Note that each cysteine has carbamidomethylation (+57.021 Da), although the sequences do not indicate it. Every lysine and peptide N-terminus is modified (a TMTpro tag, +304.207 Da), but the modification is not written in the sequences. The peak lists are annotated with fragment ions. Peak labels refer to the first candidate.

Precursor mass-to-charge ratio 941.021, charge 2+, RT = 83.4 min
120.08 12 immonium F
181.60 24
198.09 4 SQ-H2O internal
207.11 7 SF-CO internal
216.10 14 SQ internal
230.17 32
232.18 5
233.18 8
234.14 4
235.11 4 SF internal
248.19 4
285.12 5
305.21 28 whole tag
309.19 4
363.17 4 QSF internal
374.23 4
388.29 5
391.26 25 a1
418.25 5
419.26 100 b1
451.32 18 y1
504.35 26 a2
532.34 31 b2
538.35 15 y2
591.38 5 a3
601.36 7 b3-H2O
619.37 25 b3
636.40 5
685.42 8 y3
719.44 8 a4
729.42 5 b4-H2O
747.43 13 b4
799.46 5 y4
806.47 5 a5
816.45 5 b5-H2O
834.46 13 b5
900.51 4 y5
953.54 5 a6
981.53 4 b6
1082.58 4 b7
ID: NISQSFTNFSK
Estimated probability: 0.99
Modifications: only the fixed ones
Formula: C72[13C]14H135N17[15N]4O25
Calculated monoisotopic mass: 1880.0289 Da
Intensity explained: 79%
Backbone bonds with an ion: 10 of 10
Source protein: Cytochrome P450 2C29 (Cyp2c29, Q64458)
Position in protein: 49-59
Precursor neutral mass: 1880.027 Da
Order not shown by the fragments: none

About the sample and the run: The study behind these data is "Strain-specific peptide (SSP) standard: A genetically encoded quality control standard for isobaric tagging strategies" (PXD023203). Derived from Mus musculus. Experimental condition: material: liver; mixed channels: liver from 8 mouse strains (129S1/SvImJ, A/J, C57BL/6J, CAST/EiJ, NOD/ShiLtJ, NZO/HlLtJ, PWK/PhJ, WSB/EiJ). The peptides come from proteins digested with trypsin. How were the spectra acquired? On Orbitrap Eclipse, using HCD.